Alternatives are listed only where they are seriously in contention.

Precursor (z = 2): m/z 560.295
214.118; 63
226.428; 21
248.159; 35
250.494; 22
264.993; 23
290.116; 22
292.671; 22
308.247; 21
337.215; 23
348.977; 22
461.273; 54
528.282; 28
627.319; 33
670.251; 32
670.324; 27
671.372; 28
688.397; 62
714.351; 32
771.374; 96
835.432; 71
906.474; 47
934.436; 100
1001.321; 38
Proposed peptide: AAAAM[Oxidation]QVAAATK
Conf.: good, 90%
Modifications: oxidation on M5 | Chemical formula: C46H82N14O16S | Calculated monoisotopic mass: 1118.5754 Da | Matched intensity: 41% | Cleavages seen: 5 of 11 | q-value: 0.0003 | Protein match: Membrane protein insertase YidC (yidC, Q8KGG2) | Location: 567-578 | Protein's organism: Chlorobaculum tepidum | Neutral mass: 1118.575 Da | Order not shown by the fragments: Q6-V7, T11-K12
Fragment ions:
214.118; 63 = b(3)
226.428; 21 = ?
248.159; 35 = y(2)
250.494; 22 = ?
264.993; 23 = ?
290.116; 22 = int(AAM[Oxidation])
292.671; 22 = ?
308.247; 21 = ?
337.215; 23 = ?
348.977; 22 = ?
461.273; 54 = y(5)
528.282; 28 = ?
627.319; 33 = ?
670.251; 32 = ?
670.324; 27 = ?
671.372; 28 = y(7)-NH3
688.397; 62 = y(7)
714.351; 32 = ?
771.374; 96 = ?
835.432; 71 = y(8)
906.474; 47 = y(9)
934.436; 100 = ?
1001.321; 38 = ?

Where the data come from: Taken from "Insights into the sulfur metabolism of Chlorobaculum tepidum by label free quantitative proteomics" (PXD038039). Source organism: Chlorobaculum tepidum TLS. Sample conditions: material: whole cell lysate; time: 40 hours post incubation. The enzyme used for digestion was trypsin. Which fragmentation method? HCD.